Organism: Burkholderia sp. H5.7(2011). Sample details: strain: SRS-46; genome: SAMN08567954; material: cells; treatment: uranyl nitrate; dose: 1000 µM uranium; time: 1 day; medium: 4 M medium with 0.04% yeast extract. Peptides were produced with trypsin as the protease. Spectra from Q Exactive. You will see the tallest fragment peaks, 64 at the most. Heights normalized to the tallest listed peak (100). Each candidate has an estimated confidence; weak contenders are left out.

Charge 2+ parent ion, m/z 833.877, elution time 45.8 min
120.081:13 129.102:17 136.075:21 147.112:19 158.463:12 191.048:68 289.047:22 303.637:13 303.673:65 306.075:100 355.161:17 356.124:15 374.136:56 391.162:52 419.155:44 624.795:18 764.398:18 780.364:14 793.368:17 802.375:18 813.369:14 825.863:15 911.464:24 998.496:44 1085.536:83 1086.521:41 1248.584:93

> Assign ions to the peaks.
* 147.112 = y1
* 764.398 = y6
* 911.464 = y7
* 998.496 = y8
* 1085.536 = y9
* 1248.584 = y10
* 624.795 = y10^2+
* 191.048 = b1
* 306.075 = b2
* 419.155 = b3
* 129.102 = y1-H2O
* 391.162 = a3
* 120.081 = imm(F)
* 136.075 = imm(Y)

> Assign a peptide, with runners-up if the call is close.
[+43.0058]-M[+15.9949]DIYSSFANRFEK
Chance of being right: 90%

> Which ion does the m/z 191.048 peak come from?
m/z 191.048 is identified as b1, representing the first residue (M), charge 1+.

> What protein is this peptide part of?
Serine/threonine protein kinase (VL15_05485, A0A0J5XAZ1, Burkholderia cepacia), residues 1 to 13 (other genes whose proteins hold it: 6).